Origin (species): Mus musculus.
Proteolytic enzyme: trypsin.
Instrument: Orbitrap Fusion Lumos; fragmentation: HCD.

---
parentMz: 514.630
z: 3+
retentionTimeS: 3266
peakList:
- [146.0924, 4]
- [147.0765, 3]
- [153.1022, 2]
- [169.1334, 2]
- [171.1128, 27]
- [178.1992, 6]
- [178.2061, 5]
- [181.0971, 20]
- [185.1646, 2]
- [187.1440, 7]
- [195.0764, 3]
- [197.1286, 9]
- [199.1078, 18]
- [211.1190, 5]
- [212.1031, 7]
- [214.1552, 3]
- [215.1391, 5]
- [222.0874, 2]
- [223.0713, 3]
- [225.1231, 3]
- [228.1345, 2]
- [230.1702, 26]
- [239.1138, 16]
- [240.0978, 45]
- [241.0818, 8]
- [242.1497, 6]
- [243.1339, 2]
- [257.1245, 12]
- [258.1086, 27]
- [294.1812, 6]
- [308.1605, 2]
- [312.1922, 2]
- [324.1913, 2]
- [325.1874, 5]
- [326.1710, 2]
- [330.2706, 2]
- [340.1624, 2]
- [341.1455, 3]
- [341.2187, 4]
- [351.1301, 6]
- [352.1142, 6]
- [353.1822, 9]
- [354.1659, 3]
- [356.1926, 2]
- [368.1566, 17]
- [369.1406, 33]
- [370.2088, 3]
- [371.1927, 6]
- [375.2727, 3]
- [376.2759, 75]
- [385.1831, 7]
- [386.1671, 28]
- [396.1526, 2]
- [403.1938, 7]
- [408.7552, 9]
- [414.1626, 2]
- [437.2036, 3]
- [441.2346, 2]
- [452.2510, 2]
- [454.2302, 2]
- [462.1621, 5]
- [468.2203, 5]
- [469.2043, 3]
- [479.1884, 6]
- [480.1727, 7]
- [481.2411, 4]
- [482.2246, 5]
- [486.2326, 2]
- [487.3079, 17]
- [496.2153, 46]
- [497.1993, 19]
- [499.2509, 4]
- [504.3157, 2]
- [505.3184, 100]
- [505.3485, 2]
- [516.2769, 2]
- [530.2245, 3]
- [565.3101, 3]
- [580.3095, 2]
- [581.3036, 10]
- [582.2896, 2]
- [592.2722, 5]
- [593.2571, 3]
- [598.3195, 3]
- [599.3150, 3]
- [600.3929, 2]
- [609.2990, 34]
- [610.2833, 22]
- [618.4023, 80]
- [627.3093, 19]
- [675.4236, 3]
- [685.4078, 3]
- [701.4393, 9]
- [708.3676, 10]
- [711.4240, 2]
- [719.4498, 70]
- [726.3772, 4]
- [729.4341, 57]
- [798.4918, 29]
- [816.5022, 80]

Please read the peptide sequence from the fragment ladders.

Precursor m/z 514.630, charge 3+, neutral mass 1540.868 Da.

y-ion ladder, read starting at the C-terminus, from H2O plus a proton (19.018):
y1 376.2759: +357.2581 = K(+229.16)
y2 505.3184: +129.0425 = E
y3 618.4023: +113.0839 = L/I
y4 719.4498: +101.0475 = T
y5 816.5022: +97.0524 = P
Going from the last y ion to the whole peptide (MH+): 725.37 = an unresolved gap

b series from the N-terminal end, starting value H+ (1.007):
b2 257.1245: +256.1172 = a gap consistent with Q + Q
b3 386.1671: +129.0426 = E
b5 627.3093: +241.1422 = tentatively L/I + Q, order unknown
b6 726.3772: +99.0679 = V

These singly charged ions give only part of the sequence: [256.1172]E[241.1422]VPTLEK[TMT6plex]. Any L could be I.

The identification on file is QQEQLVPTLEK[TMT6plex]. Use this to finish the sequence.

QQ accounts for the 256.1172 gap (calc. 256.117).
QL accounts for the 241.1422 gap (calc. 241.143).
The peptide's calculated mass is 1540.866 Da.

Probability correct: 0.99
Assigned peaks: 169.13 is int(VP-CO); 171.11 is int(PT-CO); 181.10 is int(PT-H2O); 187.14 is int(TL-CO); 197.13 is int(VP); 199.11 is int(PT); 214.16 is int(QL-CO); 215.14 is int(TL); 225.12 is int(LE-H2O); 230.17 is intact tag; 239.11 is b2-H2O; 240.10 is b2-NH3; 242.15 is int(QL); 243.13 is int(LE); 257.12 is b2; 258.11 is int(QE); 294.18 is int(PTL-H2O); 312.19 is int(PTL); 341.22 is int(QLV); 353.18 is int(EQL-H2O); 368.16 is b3-H2O; 369.14 is b3-NH3; 371.19 is int(EQL); 376.28 is y1; 386.17 is b3; 408.76 is y5++; 441.23 is int(PTLE); 487.31 is y2-H2O; 496.22 is b4-H2O; 497.20 is b4-NH3; 499.25 is int(QEQL); 505.32 is y2; 599.32 is a5; 600.39 is y3-H2O; 609.30 is b5-H2O; 610.28 is b5-NH3; 618.40 is y3; 627.31 is b5; 701.44 is y4-H2O; 708.37 is b6-H2O; 719.45 is y4; 726.38 is b6; 798.49 is y5-H2O; 816.50 is y5